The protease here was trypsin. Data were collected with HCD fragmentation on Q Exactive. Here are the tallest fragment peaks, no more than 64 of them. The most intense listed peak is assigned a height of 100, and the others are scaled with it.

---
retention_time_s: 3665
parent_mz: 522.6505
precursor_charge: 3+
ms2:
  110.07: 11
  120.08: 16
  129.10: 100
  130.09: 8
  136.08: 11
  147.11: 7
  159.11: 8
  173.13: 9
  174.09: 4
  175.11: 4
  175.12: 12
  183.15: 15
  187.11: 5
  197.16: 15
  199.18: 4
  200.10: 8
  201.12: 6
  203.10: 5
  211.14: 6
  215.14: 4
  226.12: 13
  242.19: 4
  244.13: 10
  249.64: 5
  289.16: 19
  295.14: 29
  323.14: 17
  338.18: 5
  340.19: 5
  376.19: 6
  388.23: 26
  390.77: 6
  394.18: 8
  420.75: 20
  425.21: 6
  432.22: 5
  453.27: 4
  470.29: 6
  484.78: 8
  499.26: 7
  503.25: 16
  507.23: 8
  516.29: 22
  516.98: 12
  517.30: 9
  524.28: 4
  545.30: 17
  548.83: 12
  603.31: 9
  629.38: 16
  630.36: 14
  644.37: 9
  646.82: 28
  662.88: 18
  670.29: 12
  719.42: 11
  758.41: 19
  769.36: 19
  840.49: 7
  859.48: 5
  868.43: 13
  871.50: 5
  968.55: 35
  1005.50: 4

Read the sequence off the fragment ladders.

Precursor m/z 522.6505 at 3+ works out to 1564.930 Da neutral mass.

y ladder from the C-terminus, baseline water + proton = 19.018:
y1 175.12: +156.10 = R
y? 289.16: +114.04 = a gap consistent with N, or G + G
y? 388.23: +99.07 = V
y? 516.29: +128.06 = Q
y? 629.38: +113.09 = L/I
y? 758.41: +129.03 = E
y? 871.50: +113.09 = L/I
y? 968.55: +97.05 = P
MH+ - last y ion: 597.39 = a gap, left open

The b ladder begins at 1.007 (a proton) and is read from the N-terminus:
b2 242.19: +241.18 = a gap, perhaps K + L/I
b4 470.29: +228.10 = a gap, perhaps D + L/I, or E + V, or M + P, or N + N

Joining the ladders at b 470.29 and y 968.55: 128.10 = K

What the steps support is <241.18><228.10>KPLELQV<114.04>R; they leave the rest open. Leu and Ile weigh the same, so both are written L.

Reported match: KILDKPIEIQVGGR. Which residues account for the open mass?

KI weighs 241.179, for the gap of 241.18.
LD weighs 228.111, for the gap of 228.10.
GG weighs 114.043, for the gap of 114.04.
Whole peptide: calculated 1564.930 Da, measured 1564.930.

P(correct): 0.99
Assignments:
y1 175.12
y3 289.16
y4 388.23
y5 516.29
y6 629.38
y7 758.41
y8 871.50
y9 968.55
y9²⁺ 484.78
y10²⁺ 548.83
y12²⁺ 662.88
y13²⁺ 719.42
b2 242.19
b4 470.29
y5-NH3 499.26
b4-NH3 453.27
parent-NH3³⁺ 516.98
internal PIE 340.19